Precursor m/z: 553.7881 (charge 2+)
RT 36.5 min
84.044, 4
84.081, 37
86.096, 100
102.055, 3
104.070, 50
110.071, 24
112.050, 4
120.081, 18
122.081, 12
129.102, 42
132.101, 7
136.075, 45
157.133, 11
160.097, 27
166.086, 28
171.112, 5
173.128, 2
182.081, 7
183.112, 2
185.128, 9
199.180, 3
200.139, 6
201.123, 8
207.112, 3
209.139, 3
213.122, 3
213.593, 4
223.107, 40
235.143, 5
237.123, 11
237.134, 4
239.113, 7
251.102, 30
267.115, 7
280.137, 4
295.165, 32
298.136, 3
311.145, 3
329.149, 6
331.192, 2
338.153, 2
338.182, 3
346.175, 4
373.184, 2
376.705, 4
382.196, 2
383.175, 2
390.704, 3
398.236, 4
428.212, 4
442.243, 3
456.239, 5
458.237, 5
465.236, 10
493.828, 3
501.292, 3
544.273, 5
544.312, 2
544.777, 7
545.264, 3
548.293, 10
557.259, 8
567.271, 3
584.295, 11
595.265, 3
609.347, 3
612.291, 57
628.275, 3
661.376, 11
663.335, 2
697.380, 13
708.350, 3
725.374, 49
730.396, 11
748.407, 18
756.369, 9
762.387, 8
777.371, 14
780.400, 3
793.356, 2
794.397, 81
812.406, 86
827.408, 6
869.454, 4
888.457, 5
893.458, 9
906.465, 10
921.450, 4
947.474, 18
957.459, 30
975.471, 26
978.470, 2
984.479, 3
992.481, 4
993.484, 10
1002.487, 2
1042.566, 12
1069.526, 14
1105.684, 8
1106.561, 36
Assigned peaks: 132.10: y1+ +L; 295.17: y2+ +Y; 382.20: y3+ +S; 978.47: y8+; 200.14: b2+ +KA; 612.29: b5+ +M(ox)QH; 725.37: b6+ +I; 812.41: b7+ +S; 975.47: b8+ +Y; 183.11: b2-NH3+; 548.29: b5-CH4SO+; 595.27: b5-NH3+; 298.14: b5-NH3++; 661.38: b6-CH4SO+; 708.35: b6-NH3+; 748.41: b7-CH4SO+; 794.40: b7-H2O+; 957.46: b8-H2O+; 584.30: a5+; 697.38: a6+; 947.47: a8+; 544.78: prec-H2O++; 1106.56: prec+; 173.13: internal IS-CO; 201.12: internal IS; 223.11: internal SY-CO; 251.10: internal SY; 338.18: internal HIS; 84.04: Q-NH3 immonium; 84.08: K-NH3 immonium; 86.10: L/I immonium; 110.07: H immonium; 136.08: Y immonium
Proposed peptides: {"KAM(ox)QHISYL": "99%"}
Modified residues: oxidation on M3 | Elemental formula: C49H79N13O14S | Precursor error: +2.4 ppm | Intensity explained: 62% | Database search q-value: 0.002 | Protein's organism: Homo sapiens

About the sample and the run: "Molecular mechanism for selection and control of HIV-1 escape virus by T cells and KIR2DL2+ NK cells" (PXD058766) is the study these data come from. Species in the dataset: Homo sapiens and Human immunodeficiency virus 1. Sample conditions: strain: CD4.221-C*12:02; material: B lymphoblastoid cells; treatment: HIV-1 NL4-3 infection; genotype: virus wild type; time: 3 days post infection; extract: HLA class I peptides (W6/32 immunoprecipitation); fraction: even fraction pool. The peptides were analyzed without enzymatic digestion. Run on Q Exactive HF.